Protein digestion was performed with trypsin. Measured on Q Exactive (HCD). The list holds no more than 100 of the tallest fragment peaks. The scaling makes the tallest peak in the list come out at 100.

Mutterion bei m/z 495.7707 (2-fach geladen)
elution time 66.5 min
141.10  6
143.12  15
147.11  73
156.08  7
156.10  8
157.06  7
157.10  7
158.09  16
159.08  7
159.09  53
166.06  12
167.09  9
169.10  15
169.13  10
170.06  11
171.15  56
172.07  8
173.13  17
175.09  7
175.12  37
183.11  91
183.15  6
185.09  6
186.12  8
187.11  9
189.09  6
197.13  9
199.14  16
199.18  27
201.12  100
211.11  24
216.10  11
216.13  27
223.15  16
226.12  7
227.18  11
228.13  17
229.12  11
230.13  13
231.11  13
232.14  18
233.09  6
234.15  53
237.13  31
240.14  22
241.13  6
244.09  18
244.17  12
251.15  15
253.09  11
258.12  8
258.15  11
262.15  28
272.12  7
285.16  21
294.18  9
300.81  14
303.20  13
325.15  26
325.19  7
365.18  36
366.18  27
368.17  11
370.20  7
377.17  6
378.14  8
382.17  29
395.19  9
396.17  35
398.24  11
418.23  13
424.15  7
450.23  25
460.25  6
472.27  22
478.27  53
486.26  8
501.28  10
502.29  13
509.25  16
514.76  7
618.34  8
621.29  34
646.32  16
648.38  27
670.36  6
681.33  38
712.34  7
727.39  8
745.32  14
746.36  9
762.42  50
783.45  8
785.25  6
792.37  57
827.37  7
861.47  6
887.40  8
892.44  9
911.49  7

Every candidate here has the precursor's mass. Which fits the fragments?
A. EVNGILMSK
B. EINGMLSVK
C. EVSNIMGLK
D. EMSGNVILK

It's A: EVNGILMSK. The matched b and y ions number 8 for A, 2 for B, 4 for C and 2 for D.

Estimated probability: 0.99
Labelled peaks: 147.11 y1, 201.12 a2, 211.11 b2-18, 216.13 y2-18, 229.12 b2, 234.15 y2, 285.16 int NGI, 325.15 b3-18, 365.18 y3, 382.17 b4-18, 398.24 int NGIL, 460.25 y4-18, 478.27 y4, 648.38 y6, 762.42 y7, 861.47 y8